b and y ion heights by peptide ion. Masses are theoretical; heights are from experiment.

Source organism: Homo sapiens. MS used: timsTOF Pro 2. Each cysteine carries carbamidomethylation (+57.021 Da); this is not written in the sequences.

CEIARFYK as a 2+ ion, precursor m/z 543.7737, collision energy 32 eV
290.081	22	b(2)
310.176	47	y(2)
403.165	12	b(3)
457.245	11	y(3)
474.202	11	b(4)
613.346	28	y(4)
630.303	28	b(5)
684.383	71	y(5)
777.371	28	b(6)
797.467	100	y(6)
926.509	30	y(7)
940.435	54	b(7)

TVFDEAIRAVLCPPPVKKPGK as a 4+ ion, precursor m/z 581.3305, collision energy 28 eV
301.187	77	y(3)
466.745	100	b(8)^2
474.305	91	y(9)^2
554.321	52	y(10)^2
557.377	40	y(5)
656.445	36	y(6)
663.298	41	b(6)
753.498	15	y(7)
850.551	55	y(8)
947.604	73	y(9)
988.062	47	y(18)^2
1215.673	6	b(11)

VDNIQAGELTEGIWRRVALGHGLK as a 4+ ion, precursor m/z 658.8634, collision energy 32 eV
215.103	23	b(2)
260.197	11	y(2)
317.218	8	y(3)
329.146	100	b(3)
442.230	62	b(4)
454.277	10	y(4)
475.798	10	y(9)^2
570.288	24	b(5)
624.383	10	y(6)
641.325	6	b(6)
646.889	23	y(11)^2
695.420	13	y(7)
731.941	38	y(13)^2
794.488	10	y(8)
796.463	7	y(14)^2
827.389	17	b(8)
846.986	9	y(15)^2
903.529	13	y(16)^2
940.473	9	b(9)
968.050	22	y(17)^2
996.560	65	y(18)^2
1032.079	97	y(19)^2
1041.521	9	b(10)
1096.108	21	y(20)^2
1152.650	14	y(21)^2
1209.672	16	y(22)^2